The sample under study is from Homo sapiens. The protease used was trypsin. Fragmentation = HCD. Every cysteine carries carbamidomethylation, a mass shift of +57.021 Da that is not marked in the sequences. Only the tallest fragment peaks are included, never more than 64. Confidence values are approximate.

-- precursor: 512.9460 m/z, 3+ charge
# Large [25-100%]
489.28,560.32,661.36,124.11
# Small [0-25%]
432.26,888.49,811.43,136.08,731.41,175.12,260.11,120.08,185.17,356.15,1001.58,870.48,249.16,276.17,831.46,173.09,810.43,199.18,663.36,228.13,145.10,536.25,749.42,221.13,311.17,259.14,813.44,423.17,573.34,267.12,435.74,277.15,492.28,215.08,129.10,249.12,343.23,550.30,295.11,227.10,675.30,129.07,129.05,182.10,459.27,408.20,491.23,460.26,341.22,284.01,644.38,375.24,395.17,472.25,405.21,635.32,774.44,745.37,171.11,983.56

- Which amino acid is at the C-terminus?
  Arginine [R].

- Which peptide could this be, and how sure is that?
  1. GAMYLLGGLTAGGVTR (99%)

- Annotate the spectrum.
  {"175.12": "y1 +R", "276.17": "y2 +T", "375.24": "y3 +V", "432.26": "y4 +G", "489.28": "y5 +G", "560.32": "y6 +A", "661.36": "y7 +T", "774.44": "y8 +L", "831.46": "y9 +G", "888.49": "y10 +G", "1001.58": "y11 +L", "129.07": "b2 +GA", "260.11": "b3 +M", "423.17": "b4 +Y", "536.25": "b5 +L", "259.14": "y2-NH3", "472.25": "y5-NH3", "870.48": "y10-H2O", "435.74": "y10-H2O²⁺", "983.56": "y11-H2O", "492.28": "y11-H2O²⁺", "745.37": "b8-H2O", "395.17": "a4", "145.10": "internal-TA-CO", "171.11": "internal-LG", "173.09": "internal-TA", "228.13": "internal-LGG", "249.16": "internal-YL-CO", "267.12": "internal-MY-CO", "277.15": "internal-YL", "295.11": "internal-MY", "341.22": "internal-LLGG", "408.20": "internal-MYL", "136.08": "immonium Y"}

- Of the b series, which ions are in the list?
  b2, b3, b4 and b5.

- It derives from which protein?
  Multiple epidermal growth factor-like domains protein 8 (MEGF8, Q7Z7M0), residues 1579 to 1594.

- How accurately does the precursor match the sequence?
  The calculated m/z comes out at 512.9449, for an error of +2.1 ppm.

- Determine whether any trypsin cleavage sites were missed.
  The peptide contains none.